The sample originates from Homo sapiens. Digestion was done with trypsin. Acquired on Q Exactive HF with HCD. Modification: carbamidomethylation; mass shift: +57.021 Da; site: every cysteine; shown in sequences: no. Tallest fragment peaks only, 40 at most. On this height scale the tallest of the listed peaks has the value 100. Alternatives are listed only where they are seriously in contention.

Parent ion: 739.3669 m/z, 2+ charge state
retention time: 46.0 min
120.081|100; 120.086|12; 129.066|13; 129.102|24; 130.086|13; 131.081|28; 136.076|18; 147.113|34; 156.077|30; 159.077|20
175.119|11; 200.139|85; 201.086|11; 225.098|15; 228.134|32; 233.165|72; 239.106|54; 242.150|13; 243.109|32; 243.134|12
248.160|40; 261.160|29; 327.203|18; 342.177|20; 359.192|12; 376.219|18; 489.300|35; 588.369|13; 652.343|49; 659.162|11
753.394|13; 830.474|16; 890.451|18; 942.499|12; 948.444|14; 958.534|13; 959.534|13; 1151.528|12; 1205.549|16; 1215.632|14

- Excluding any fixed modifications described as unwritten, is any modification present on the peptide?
  None to report.

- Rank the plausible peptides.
  NIVTCHTPFGGFK, 99%

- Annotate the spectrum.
  147.113: y1
652.343: y6
753.394: y7
890.451: y8
1151.528: y10
228.134: b2
327.203: b3
129.102: y1-H2O
130.086: y1-NH3
200.139: a2
120.081: Imm-F

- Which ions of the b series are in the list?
  b2 and b3.

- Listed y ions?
  y1, y6, y7, y8 and y10.

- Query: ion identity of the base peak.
  The identity of the m/z 120.081 peak is Imm-F: the immonium ion of phenylalanine.